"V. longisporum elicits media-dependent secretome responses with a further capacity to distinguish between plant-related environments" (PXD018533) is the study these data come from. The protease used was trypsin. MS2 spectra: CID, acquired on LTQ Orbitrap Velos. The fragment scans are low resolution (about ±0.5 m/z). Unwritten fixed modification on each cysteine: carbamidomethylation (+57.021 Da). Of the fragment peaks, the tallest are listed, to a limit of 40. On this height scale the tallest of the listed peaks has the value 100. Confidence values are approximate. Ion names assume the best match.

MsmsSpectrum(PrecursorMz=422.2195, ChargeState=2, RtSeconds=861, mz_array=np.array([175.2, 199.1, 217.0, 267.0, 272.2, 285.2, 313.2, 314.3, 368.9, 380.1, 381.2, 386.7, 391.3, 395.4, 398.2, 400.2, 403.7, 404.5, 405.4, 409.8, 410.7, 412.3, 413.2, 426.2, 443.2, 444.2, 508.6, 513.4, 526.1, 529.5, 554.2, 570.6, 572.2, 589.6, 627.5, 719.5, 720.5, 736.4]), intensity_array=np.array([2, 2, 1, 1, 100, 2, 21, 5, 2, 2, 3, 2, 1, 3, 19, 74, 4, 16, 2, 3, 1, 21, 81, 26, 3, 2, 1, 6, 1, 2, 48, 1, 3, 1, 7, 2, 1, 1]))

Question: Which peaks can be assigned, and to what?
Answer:
272.2 → y2
400.2 → y3
513.4 → y4
627.5 → y6
444.2 → b5
572.2 → b6
313.2 → b4-H2O
426.2 → b5-H2O
413.2 → precursor-H2O++

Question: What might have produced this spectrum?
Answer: ESGGLQPR, 99%

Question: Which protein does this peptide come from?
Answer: Peptide hydrolase (BN1723_008633, A0A0G4KHA9), residues 465 to 472.

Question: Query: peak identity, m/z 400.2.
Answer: m/z 400.2: y3, the last 3 residues (QPR), charge 1+.

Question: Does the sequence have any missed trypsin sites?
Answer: No missed cleavages.